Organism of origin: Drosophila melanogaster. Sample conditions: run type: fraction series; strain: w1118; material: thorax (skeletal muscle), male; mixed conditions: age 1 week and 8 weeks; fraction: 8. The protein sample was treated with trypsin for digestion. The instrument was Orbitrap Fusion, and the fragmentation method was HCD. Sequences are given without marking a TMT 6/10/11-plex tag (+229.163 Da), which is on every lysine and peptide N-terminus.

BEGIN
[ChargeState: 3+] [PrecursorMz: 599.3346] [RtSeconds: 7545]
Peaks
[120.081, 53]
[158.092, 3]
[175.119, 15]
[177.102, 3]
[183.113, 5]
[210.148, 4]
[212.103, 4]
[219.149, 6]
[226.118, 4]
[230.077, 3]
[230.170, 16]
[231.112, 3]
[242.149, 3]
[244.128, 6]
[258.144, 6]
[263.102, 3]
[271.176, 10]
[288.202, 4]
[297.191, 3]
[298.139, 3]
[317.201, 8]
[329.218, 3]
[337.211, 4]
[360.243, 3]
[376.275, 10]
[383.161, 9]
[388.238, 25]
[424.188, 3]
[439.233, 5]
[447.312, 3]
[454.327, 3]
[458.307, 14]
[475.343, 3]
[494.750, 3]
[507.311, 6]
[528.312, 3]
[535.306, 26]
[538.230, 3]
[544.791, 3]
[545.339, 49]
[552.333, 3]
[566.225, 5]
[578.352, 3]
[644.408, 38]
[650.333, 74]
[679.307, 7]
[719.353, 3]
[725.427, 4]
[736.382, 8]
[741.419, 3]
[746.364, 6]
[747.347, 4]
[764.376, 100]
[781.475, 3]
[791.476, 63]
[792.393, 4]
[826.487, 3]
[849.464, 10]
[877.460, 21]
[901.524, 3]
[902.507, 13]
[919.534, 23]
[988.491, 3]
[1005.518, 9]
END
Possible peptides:
1. SAFDNLQFVSGILR, 99%
Formula: C79[13C]4H131N20[15N]O23; Calculated monoisotopic mass: 1794.9831 Da; Explained intensity: 84%; Source protein: Aminopeptidase (Dmel\CG11951, Q9VAM2); Protein positions: 653-666; Measured neutral mass: 1794.982 Da
Fragment assignments: 120.08 [imm F] | 158.09 [y(1)-NH3] | 175.12 [y(1)] | 226.12 [int VSG-H2O] | 230.08 [int DN] | 230.17 [cleaved tag] | 242.15 [int LQ] | 244.13 [int VSG] | 258.14 [int SGI] | 263.10 [int FD] | 271.18 [y(2)-NH3] | 288.20 [y(2)] | 317.20 [b(1)] | 360.24 [a(2)] | 388.24 [b(2)] | 458.31 [y(4)] | 507.31 [a(3)] | 528.31 [y(5)-NH3] | 535.31 [b(3)] | 545.34 [y(5)] | 644.41 [y(6)] | 650.33 [b(4)] | 736.38 [a(5)] | 746.36 [b(5)-H2O] | 747.35 [b(5)-NH3] | 764.38 [b(5)] | 791.48 [y(7)] | 849.46 [a(6)] | 877.46 [b(6)] | 901.52 [y(8)-H2O] | 902.51 [y(8)-NH3] | 919.53 [y(8)] | 988.49 [b(7)-NH3] | 1005.52 [b(7)]